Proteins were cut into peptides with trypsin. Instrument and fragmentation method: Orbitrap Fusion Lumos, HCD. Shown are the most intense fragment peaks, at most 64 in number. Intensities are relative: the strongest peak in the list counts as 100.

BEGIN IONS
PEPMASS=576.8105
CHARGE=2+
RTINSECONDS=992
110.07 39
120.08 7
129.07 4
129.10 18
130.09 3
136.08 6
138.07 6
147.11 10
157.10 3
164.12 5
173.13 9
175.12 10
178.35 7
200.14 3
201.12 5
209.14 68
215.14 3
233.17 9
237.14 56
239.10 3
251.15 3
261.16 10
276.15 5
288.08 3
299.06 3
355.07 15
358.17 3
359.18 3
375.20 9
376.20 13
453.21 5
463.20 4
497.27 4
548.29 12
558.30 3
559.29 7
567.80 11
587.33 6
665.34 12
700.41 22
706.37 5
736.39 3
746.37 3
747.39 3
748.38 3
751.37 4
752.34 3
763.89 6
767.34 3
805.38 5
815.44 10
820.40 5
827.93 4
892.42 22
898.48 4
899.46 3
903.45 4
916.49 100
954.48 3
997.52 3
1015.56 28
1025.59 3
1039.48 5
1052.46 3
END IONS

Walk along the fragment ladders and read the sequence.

For precursor m/z 576.8105 and charge 2+: neutral mass 1151.606 Da.

Stepping through the y ions from the C-terminus, beginning from water plus a proton (19.018):
y1 175.12: +156.10 = R
y? 587.33: +412.21 = a gap, left open
y? 700.41: +113.08 = L/I
y? 815.44: +115.03 = D
y? 916.49: +101.05 = T
y? 1015.56: +99.07 = V
Gap between the last y ion and the whole peptide (MH+): 137.05 = H

Starting from a proton (1.007), the b series reads from the N-terminus:
b2 237.14: +236.13 = possibly H + V
b4 453.21: +216.07 = possibly D + T, or E + S
b? 751.37: +298.16 = a gap, left open
What remains between the final b ion and the whole peptide (MH+, less water)? 383.23 = a gap, left open

Between the cleavages of b 751.37 and y 587.33, by the precursor mass: 185.08 = possibly A + N, or G + Q
Between the cleavages of b 751.37 and y 175.12, by the precursor mass: 227.13 = possibly A + R, or L/I + N, or Q + V

From these steps alone: HVTDL{185.08}{227.13}R. I and L are not distinguished.

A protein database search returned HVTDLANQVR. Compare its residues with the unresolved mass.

185.08 Da is AN, whose residues add up to 185.080.
227.13 Da is QV, whose residues add up to 227.127.
Its calculated mass is 1151.605 Da, and the precursor gives 1151.606.

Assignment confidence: confident, 99%
Fragment matches: 175.12 y1, 587.33 y5, 700.41 y6, 815.44 y7, 916.49 y8, 1015.56 y9, 237.14 b2, 453.21 b4, 751.37 b7, 898.48 y8-H2O, 899.46 y8-NH3, 209.14 a2, 567.80 prec-H2O^2, 173.13 int(VT-CO), 201.12 int(VT), 110.07 Imm-H